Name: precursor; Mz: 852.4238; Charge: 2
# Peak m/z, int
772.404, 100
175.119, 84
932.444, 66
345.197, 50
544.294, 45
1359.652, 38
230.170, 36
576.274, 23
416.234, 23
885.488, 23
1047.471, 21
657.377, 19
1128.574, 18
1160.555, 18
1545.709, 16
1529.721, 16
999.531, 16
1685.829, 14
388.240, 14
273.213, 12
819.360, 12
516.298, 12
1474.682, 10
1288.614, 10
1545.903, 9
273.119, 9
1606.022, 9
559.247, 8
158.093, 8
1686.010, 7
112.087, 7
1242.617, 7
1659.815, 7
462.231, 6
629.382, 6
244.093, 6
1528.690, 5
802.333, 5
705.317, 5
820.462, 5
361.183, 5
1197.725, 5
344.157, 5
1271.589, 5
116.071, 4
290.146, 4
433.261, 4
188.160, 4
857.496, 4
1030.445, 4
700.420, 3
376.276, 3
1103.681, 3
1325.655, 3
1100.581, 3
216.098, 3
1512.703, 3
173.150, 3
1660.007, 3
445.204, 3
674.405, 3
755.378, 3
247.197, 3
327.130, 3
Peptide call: (tmt)-DAQLDINENTADR [almost certain]
Mods: a TMT 6/10/11-plex tag on the N-terminus
Theoretical neutral mass: 1702.8325 Da
Explained intensity: 85%
Measured neutral mass: 1702.833 Da
Residues the ladder does not order: none
Explained peaks: y1 = 175.119, y2 = 290.146, y3 = 361.183, y4 = 462.231, y5 = 576.274, y6 = 705.317, y7 = 819.360, y8 = 932.444, y9 = 1047.471, y10 = 1160.555, y11 = 1288.614, y12 = 1359.652, b1 = 345.197, b2 = 416.234, b3 = 544.294, b4 = 657.377, b5 = 772.404, b6 = 885.488, b7 = 999.531, b8 = 1128.574, b9 = 1242.617, b12 = 1529.721, y1-17 = 158.093, y2-17 = 273.119, y3-17 = 344.157, y4-17 = 445.204, y5-17 = 559.247, y7-17 = 802.333, y9-17 = 1030.445, y11-17 = 1271.589, b5-17 = 755.378, b10-18 = 1325.655, b12-17 = 1512.703, a2 = 388.240, a3 = 516.298, a4 = 629.382, a6 = 857.496, a8 = 1100.581, internal NT = 216.098, internal NE = 244.093, imm(R-17) = 112.087, cleaved tag = 230.170

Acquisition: The sample originates from Staphylococcus aureus. The sample: tmt mix: ticagrelor doses and temperatures (2D thermal proteome profiling). Cleavage enzyme: trypsin. Which instrument? Q Exactive.